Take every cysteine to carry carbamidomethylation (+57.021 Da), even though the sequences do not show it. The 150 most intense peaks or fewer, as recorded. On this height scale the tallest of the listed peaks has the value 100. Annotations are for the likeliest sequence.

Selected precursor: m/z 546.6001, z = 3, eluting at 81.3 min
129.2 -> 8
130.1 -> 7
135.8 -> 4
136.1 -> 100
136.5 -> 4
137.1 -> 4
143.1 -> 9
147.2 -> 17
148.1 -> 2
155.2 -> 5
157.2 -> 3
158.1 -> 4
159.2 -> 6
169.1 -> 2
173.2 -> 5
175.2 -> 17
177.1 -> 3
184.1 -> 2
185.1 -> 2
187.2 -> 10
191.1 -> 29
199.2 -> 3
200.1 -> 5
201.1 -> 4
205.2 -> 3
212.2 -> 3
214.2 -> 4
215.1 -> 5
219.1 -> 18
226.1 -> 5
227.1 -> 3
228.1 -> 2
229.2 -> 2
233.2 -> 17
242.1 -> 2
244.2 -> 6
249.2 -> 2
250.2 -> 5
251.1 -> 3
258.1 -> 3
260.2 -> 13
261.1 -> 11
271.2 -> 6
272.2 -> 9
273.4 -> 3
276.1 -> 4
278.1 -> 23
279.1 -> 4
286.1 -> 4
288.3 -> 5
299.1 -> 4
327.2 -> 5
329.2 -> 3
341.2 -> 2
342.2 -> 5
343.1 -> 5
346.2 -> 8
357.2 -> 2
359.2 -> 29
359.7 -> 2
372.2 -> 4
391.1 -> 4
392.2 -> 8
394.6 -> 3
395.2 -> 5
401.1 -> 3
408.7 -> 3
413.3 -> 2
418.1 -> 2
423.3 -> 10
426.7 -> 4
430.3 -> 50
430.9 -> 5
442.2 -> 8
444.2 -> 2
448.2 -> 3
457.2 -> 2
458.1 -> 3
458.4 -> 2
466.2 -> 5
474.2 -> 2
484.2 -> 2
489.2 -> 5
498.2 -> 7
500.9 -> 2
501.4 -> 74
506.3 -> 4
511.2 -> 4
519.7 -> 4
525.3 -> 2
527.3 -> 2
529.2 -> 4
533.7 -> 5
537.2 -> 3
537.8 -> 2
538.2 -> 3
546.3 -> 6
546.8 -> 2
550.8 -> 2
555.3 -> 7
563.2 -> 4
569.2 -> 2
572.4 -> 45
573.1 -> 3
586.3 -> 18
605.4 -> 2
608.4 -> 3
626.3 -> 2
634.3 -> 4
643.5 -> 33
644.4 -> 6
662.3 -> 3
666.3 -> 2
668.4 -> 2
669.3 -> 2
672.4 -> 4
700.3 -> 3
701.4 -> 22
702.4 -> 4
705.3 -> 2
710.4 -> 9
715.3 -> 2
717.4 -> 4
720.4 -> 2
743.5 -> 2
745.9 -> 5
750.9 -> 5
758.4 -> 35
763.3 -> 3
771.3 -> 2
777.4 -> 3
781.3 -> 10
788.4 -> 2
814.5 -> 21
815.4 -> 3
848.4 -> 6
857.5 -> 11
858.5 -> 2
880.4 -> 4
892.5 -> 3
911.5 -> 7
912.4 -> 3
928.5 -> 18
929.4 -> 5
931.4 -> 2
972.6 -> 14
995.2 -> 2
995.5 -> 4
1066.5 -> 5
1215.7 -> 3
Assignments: y(1)+ at 175.2, y(2)+ at 288.3, y(3)+ at 359.2, y(4)+ at 430.3, y(5)+ at 501.4, y(6)+ at 572.4, y(7)+ at 643.5, y(8)+ at 758.4, y(9)+ at 857.5, y(10)+ at 972.6, y(12)+ at 1215.7, y(14)++ at 710.4, b(2)+ at 219.1, b(3)+ at 276.1, b(4)+ at 423.3, b(6)+ at 666.3, b(7)+ at 781.3, b(8)+ at 880.4, b(9)+ at 995.5, b(10)+ at 1066.5, y(14)-H2O++ at 701.4, b(3)-H2O+ at 258.1, a(2)+ at 191.1, y(7)+ iso1 at 644.4, y(9)+ iso1 at 858.5
Top hit: M(ox)AGFDKDVDAAAAALR, probability 99%
Chemical formula: C69H112N20O24S
Monoisotopic mass: 1636.7879 Da
Mass error: -5.8 ppm
Share of listed intensity explained: 40%
Protein: Plasma membrane ATPase (AB1Y20_014485, A0AB34IDV0)
Species: Prymnesium parvum
Neutral mass: 1636.778 Da
Stretches of unproven order: M1-A2, D5-K6

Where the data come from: organism=Prymnesium parvum. Sample conditions: strain: 12B1; material: lyophilized cell pellet; extract: tryptic peptides (urea/SDS lysate). The enzyme used for digestion was trypsin. The mass spectrometer used was Orbitrap Fusion, with HCD as the fragmentation method. Fragment tolerance: 0.5 m/z.